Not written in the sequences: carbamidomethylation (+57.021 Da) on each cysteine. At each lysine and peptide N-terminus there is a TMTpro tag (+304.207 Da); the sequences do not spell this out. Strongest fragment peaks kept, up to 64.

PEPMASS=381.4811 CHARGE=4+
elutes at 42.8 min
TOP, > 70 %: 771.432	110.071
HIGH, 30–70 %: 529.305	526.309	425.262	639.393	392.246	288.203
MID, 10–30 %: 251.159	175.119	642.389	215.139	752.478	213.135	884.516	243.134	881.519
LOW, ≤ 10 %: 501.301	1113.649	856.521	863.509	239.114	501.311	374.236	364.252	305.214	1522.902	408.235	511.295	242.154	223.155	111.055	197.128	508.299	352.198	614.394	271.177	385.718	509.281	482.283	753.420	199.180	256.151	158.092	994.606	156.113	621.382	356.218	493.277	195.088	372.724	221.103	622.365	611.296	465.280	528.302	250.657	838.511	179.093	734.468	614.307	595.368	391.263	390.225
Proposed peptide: SHLEIITHLR, probability 99%
Modified residues: only the fixed ones
Elemental formula: C62[13C]7H116N18[15N]2O18
Matched intensity: 89%
Bonds covered: 9 of 9
Assignments: 110.071 (H immonium) | 158.092 (y1-NH3) | 175.119 (y1) | 197.128 (int IT-H2O) | 213.135 (y3++) | 215.139 (int IT) | 221.103 (int TH-H2O) | 239.114 (int TH) | 243.134 (int LE) | 256.151 (b2-H2O++) | 271.177 (y2-NH3) | 288.203 (y2) | 305.214 (cleaved tag) | 352.198 (int ITH) | 356.218 (int LEI) | 364.252 (a1) | 392.246 (b1) | 408.235 (y3-NH3) | 425.262 (y3) | 465.280 (int IITH) | 493.277 (int HLEI) | 501.311 (a2) | 508.299 (y4-H2O) | 509.281 (y4-NH3) | 511.295 (b2-H2O) | 526.309 (y4) | 529.305 (b2) | 614.394 (a3) | 621.382 (y5-H2O) | 622.365 (y5-NH3) | 639.393 (y5) | 642.389 (b3) | 734.468 (y6-H2O) | 752.478 (y6) | 753.420 (b4-H2O) | 771.432 (b4) | 856.521 (a5) | 863.509 (y7-H2O) | 881.519 (y7) | 884.516 (b5) | 994.606 (y8) | 1113.649 (y9-H2O) | 1522.902 (parent)

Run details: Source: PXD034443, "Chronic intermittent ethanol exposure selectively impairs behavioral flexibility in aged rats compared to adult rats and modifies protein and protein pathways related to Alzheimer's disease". Organism: Rattus norvegicus. Conditions of this sample: material: hippocampus; time: aged (70 weeks old at start); tmt mix: ethanol gavage and water gavage rats; fraction: 7. Digestion of the proteins employed trypsin. Mass spectrometer: Q Exactive HF.